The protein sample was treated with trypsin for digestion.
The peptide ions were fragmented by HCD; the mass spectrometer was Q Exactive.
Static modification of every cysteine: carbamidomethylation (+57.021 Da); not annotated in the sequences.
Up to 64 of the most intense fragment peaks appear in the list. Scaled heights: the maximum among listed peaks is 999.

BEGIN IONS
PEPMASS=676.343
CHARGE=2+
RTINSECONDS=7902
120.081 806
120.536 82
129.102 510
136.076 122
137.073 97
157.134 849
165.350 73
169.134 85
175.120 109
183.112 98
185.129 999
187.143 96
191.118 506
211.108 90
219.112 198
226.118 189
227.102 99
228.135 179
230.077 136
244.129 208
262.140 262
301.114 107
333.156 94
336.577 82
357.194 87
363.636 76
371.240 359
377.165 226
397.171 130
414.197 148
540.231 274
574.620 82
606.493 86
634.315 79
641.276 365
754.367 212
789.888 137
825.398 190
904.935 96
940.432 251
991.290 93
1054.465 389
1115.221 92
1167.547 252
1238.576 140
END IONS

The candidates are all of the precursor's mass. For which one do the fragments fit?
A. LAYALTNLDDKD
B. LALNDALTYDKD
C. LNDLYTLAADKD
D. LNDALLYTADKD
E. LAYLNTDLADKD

Candidate B.

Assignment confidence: confident, 99%
What each peak is: immonium Y (136.076), a2 (157.134), b2 (185.129), int. LN (228.135), int. ND (230.077), y2-H2O (244.129), y2 (262.140), int. NDA (301.114), y3 (377.165), int. ALND (414.197), y4 (540.231), y5 (641.276), y6 (754.367), y7 (825.398), y8 (940.432), y9 (1054.465), y10 (1167.547), y11 (1238.576)